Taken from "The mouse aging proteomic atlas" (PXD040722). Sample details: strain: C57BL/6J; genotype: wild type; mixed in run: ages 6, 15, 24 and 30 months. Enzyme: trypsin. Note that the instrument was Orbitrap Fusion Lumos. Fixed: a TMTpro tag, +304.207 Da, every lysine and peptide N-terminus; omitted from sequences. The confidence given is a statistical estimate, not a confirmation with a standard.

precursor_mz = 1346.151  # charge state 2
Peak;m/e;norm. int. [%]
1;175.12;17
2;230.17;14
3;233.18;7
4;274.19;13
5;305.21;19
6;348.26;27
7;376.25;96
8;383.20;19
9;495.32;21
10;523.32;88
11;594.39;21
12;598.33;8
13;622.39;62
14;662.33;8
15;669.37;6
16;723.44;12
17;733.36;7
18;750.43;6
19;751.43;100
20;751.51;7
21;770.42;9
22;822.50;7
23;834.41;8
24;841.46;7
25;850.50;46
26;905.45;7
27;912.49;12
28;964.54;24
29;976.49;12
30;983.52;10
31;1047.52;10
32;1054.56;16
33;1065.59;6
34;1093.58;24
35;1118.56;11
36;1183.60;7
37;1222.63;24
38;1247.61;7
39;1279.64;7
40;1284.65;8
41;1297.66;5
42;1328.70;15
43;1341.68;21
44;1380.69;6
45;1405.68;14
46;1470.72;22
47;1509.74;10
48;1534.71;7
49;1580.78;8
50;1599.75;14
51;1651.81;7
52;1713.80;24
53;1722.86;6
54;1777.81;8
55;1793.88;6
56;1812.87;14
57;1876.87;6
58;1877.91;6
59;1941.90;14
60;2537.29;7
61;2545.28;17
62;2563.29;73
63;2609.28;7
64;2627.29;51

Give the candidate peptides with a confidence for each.
AFVEVNEEGTEAAAATAGM(ox)M(ox)TVR - 0.99

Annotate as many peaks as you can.
m/z 175.12: y1
m/z 274.19: y2
m/z 305.21: cleaved tag
m/z 348.26: a1
m/z 376.25: b1
m/z 495.32: a2
m/z 523.32: b2
m/z 594.39: a3
m/z 622.39: b3
m/z 662.33: y6-CH4SO
m/z 723.44: a4
m/z 733.36: y7-CH4SO
m/z 751.43: b4
m/z 822.50: a5
m/z 834.41: y8-CH4SO
m/z 850.50: b5
m/z 905.45: y9-CH4SO
m/z 964.54: b6
m/z 976.49: y10-CH4SO
m/z 1047.52: y11-CH4SO
m/z 1065.59: a7
m/z 1093.58: b7
m/z 1118.56: y12-CH4SO
m/z 1222.63: b8
m/z 1279.64: b9
m/z 1380.69: b10
m/z 1405.68: y15-CH4SO
m/z 1509.74: b11
m/z 1534.71: y16-CH4SO
m/z 1580.78: b12
m/z 1651.81: b13
m/z 1722.86: b14
m/z 1777.81: y18-CH4SO
m/z 1793.88: b15
m/z 1876.87: y19-CH4SO
m/z 1877.91: b16-NH3

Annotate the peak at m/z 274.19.
m/z 274.19 is y2: the last 2 residues (VR), charge 1+.

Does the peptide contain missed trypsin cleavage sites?
Missed sites: 0.